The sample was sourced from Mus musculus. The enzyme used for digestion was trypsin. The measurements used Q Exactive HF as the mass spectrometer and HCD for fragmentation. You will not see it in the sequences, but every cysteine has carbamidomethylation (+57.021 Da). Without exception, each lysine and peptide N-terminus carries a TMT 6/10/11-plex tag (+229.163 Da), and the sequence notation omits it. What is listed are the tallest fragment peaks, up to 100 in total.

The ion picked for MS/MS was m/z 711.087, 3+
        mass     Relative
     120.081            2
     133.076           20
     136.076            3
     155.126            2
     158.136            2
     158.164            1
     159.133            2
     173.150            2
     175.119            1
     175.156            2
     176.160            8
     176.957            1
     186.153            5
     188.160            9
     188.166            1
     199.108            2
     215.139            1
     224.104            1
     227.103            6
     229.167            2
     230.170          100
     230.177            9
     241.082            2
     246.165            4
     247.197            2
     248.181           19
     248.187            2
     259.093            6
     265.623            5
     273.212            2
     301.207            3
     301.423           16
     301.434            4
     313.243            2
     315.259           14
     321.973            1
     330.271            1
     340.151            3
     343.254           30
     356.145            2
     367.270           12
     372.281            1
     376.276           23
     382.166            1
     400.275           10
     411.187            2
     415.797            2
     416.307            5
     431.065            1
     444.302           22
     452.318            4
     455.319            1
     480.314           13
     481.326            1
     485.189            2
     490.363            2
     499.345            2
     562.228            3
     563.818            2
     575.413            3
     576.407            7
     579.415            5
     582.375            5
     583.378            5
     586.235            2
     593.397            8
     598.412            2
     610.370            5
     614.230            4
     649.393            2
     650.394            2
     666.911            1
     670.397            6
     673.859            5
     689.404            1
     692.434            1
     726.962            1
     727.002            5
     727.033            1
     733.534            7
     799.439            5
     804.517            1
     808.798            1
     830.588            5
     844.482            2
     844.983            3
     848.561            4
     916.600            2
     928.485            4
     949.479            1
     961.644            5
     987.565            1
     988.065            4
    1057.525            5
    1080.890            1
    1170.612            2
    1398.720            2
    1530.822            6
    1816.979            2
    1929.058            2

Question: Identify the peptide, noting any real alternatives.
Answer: LTPEEEEILN[Deamidated]KK
Probability: 99%

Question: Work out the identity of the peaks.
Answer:
230.17	intact tag
315.26	a1+
343.25	b1+
356.15	internal PEE
367.27	y2++
376.28	y1+
416.31	a2+
444.30	b2+
481.33	y4++
485.19	internal PEEE
614.23	internal PEEEE
666.91	y7++
670.40	b4+
733.53	y2+
799.44	b5+
844.48	y10++
844.98	y10++ iso1
848.56	y3+
928.49	b6+
961.64	y4+
1057.53	b7+
1170.61	b8+
1398.72	b10+

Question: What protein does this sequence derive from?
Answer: Small ribosomal subunit protein eS8 (Rps8, P62242), residues 129 to 140.

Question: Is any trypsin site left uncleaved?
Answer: It contains 1, located after K11.